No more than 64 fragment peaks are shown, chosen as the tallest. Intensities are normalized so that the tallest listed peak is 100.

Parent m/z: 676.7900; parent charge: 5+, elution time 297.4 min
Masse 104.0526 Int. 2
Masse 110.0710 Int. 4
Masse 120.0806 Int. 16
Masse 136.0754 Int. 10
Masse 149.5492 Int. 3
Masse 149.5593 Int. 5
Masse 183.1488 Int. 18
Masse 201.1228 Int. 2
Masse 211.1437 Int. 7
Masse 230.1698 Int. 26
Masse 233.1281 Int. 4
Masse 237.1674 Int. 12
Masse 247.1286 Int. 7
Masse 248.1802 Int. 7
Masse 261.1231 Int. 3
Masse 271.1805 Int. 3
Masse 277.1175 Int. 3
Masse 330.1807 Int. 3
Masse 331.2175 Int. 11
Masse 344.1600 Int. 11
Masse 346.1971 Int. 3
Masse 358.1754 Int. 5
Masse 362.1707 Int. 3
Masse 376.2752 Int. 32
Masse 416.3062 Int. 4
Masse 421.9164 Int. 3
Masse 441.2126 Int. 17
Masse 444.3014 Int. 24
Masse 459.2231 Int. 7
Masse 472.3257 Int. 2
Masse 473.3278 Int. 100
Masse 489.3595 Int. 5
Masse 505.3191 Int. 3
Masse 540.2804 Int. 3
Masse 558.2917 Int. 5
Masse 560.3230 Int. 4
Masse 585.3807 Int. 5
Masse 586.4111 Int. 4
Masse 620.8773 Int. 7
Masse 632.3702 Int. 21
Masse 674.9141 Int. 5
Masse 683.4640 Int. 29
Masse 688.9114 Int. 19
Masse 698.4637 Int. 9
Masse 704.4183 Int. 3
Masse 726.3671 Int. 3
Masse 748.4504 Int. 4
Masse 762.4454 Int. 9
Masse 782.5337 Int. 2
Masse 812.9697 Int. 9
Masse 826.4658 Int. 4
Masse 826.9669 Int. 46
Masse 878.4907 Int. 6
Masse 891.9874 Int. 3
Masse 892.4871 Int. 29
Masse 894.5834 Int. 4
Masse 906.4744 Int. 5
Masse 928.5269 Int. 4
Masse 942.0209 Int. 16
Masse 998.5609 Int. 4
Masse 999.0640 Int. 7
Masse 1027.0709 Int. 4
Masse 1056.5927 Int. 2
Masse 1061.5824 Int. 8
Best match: (+229.16)-TIPYSDK(+229.16)LFEMVLGSPPYTVPLPK(+229.16) [very strong]
Mods: a TMT 6/10/11-plex tag on the N-terminus, a TMT 6/10/11-plex tag on K7 and a TMT 6/10/11-plex tag on K24
Theoretical neutral mass: 3378.9122 Da
Precursor error: +0.4 ppm
Backbone bonds with an ion: 18 of 23
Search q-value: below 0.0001
Labelled peaks: y2 = 473.3278; b10^2 = 826.9669; y1 = 376.2752; b11^2 = 892.4871; y4 = 683.4640; cleaved tag = 230.1698; b2 = 444.3014; b7^2 = 632.3702; b8^2 = 688.9114; internal IP-CO = 183.1488; b12^2 = 942.0209; Imm-F = 120.0806; y2^2 = 237.1674; b1 = 331.2175; internal PYT-H2O = 344.1600; Imm-Y = 136.0754; b9^2 = 762.4454; b15-H2O^2 = 1061.5824; internal IP = 211.1437; internal PPYT = 459.2231; b13^2+i = 999.0640; y9^2 = 620.8773; internal PPY = 358.1754; b6 = 906.4744; internal PPYTV = 558.2917; b13^2 = 998.5609; internal PY-CO = 233.1281; b14^2 = 1027.0709; a2 = 416.3062; internal SDK(+229.16) = 560.3230; y3 = 586.4111; internal PYT = 362.1707; internal FE = 277.1175; internal PY = 261.1231; b4 = 704.4183; internal TV = 201.1228; Imm-M = 104.0526; y5 = 782.5337

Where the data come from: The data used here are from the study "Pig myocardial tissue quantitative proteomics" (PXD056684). Source species: Sus scrofa domesticus. Recorded for this sample: strain: Large White; material: myocardial tissue. Enzyme: trypsin. Fragmentation: HCD; instrument: Orbitrap Fusion.